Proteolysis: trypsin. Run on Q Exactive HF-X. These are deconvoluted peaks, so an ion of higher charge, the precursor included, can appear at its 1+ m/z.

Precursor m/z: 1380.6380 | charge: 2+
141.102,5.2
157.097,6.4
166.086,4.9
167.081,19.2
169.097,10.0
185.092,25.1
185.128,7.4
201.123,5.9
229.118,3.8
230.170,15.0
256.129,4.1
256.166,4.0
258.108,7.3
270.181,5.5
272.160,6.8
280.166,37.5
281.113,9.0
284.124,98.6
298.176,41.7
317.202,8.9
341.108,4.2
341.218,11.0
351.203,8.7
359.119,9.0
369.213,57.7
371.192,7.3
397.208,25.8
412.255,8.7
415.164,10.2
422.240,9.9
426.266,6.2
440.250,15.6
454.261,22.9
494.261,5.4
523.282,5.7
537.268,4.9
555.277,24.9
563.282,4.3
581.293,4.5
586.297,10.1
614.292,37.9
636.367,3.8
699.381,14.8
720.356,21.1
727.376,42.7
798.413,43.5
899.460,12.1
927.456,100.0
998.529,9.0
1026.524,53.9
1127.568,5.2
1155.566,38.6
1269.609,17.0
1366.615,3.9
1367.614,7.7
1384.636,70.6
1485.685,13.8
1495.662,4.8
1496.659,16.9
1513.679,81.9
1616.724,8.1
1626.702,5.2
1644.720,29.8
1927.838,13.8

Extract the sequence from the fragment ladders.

The precursor sits at m/z 1380.6380 with charge 2+, so the neutral mass is 2759.261 Da.

y ions in order from the C-terminus, measured from water plus a proton (19.018):
y1 166.086: +147.068 = F
y2 281.113: +115.027 = D
y(n) 720.356: +439.243 = an unassigned stretch
Taking the last y ion from MH+ leaves 2039.91 = an unassigned stretch

b ladder (N-terminus first), start = proton (1.007):
b1 317.202: +316.195 = S with the terminal +229.16
b2 454.261: +137.059 = H
b3 614.292: +160.031 = C(+57.02)
b4 727.376: +113.084 = L/I
b5 798.413: +71.037 = A
b6 927.456: +129.043 = E
b7 1026.524: +99.068 = V
b8 1155.566: +129.042 = E
b9 1269.609: +114.043 = N
b10 1384.636: +115.027 = D
b11 1513.679: +129.043 = E
b12 1644.720: +131.041 = M
b(n) 1927.838: +283.118 = a gap (could be P + W, in either order)

b 1927.838 plus y 720.356 differs from the neutral mass plus two protons by 113.08 = L/I

Together the steps give [TMT6plex]-SHC[Carbamidomethyl]LAEVENDEM[283.118 Da]L[439.243 Da]DF, with each open stretch written as its mass. Any L could be I.

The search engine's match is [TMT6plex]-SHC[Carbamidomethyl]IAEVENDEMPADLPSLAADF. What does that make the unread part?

PAD accounts for the 283.118 gap (calc. 283.117).
PSLAA accounts for the 439.243 gap (calc. 439.243).
Total: 2759.262 Da calculated, 2759.261 Da from the precursor.

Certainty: 99%
Assignments: 141.102 [internal PA-CO] | 157.097 [internal PS-CO] | 166.086 [y1] | 167.081 [internal PS-H2O] | 169.097 [internal PA] | 185.092 [internal PS] | 185.128 [internal IA] | 201.123 [internal SL] | 229.118 [internal EV] | 230.170 [tag ion] | 256.166 [internal LAA] | 258.108 [internal AAD] | 272.160 [internal SLA] | 280.166 [internal LPS-H2O] | 281.113 [y2] | 284.124 [internal PAD] | 298.176 [internal LPS] | 317.202 [b1] | 341.108 [internal END-H2O] | 359.119 [internal END] | 369.213 [internal PSLA] | 371.192 [internal LAAD] | 397.208 [internal PADL] | 415.164 [internal MPAD] | 426.266 [a2] | 440.250 [internal PSLAA] | 454.261 [b2] | 494.261 [internal PADLP] | 555.277 [internal PSLAAD] | 581.293 [internal PADLPS] | 586.297 [a3] | 614.292 [b3] | 699.381 [a4] | 720.356 [y7] | 727.376 [b4] | 798.413 [b5] | 899.460 [a6] | 927.456 [b6] | 998.529 [a7] | 1026.524 [b7] | 1127.568 [a8] | 1155.566 [b8] | 1269.609 [b9] | 1366.615 [b10-H2O] | 1367.614 [b10-NH3] | 1384.636 [b10] | 1485.685 [a11] | 1495.662 [b11-H2O] | 1496.659 [b11-NH3] | 1513.679 [b11] | 1616.724 [a12] | 1626.702 [b12-H2O] | 1644.720 [b12] | 1927.838 [b15]